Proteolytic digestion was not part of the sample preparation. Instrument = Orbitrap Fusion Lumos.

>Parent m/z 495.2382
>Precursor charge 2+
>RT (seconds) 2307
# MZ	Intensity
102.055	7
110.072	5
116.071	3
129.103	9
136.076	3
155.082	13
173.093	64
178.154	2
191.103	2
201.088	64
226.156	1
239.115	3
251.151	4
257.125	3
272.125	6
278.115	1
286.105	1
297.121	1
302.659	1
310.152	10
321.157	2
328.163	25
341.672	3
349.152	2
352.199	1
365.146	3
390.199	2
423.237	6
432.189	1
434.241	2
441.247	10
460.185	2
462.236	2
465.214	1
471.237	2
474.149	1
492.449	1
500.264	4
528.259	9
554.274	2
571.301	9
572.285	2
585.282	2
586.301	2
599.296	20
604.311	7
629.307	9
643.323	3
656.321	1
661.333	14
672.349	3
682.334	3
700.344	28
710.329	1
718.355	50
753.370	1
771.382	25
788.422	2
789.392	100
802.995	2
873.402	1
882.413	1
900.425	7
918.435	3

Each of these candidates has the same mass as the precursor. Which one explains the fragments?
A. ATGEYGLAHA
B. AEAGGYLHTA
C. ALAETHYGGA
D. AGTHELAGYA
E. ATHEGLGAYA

B
Matches (b and y ions) = 3 for A, 12 for B, 2 for C, 2 for D and 4 for E.

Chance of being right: 99%
Interpreted peaks:
191.10	y2
328.16	y3
441.25	y4
604.31	y5
302.66	y5(2+)
661.33	y6
718.36	y7
789.39	y8
918.44	y9
201.09	b2
272.13	b3
900.43	b9
310.15	y3-H2O
423.24	y4-H2O
586.30	y5-H2O
643.32	y6-H2O
700.34	y7-H2O
771.38	y8-H2O
882.41	b9-H2O
173.09	a2
239.12	internal-HT
251.15	internal-LH
278.12	internal-GGY
349.15	internal-AGGY
352.20	internal-LHT
471.24	internal-GYLH
102.06	Imm-E
110.07	Imm-H
136.08	Imm-Y